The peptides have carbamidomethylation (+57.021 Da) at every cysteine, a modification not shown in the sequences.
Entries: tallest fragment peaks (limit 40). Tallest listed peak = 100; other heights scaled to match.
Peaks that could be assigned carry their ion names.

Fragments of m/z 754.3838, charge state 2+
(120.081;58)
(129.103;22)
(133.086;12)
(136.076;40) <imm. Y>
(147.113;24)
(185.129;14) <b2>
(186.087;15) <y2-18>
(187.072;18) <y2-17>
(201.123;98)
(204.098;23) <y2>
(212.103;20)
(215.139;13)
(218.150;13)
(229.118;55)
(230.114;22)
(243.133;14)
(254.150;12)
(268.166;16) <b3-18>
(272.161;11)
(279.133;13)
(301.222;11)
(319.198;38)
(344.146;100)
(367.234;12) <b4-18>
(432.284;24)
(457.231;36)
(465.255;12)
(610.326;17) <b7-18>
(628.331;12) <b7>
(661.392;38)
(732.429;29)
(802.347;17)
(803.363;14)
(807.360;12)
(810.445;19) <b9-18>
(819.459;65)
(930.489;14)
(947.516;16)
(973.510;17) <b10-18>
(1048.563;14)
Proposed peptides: {"IATVGDAISYIEANA": "60%"}
Observed mass: 1506.753 Da

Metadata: Derived from Segatella baroniae B14. Sample details: strain: B14; material: cells; medium: M2-B. Enzyme used for proteolysis: trypsin. Measured on Q Exactive HF (HCD).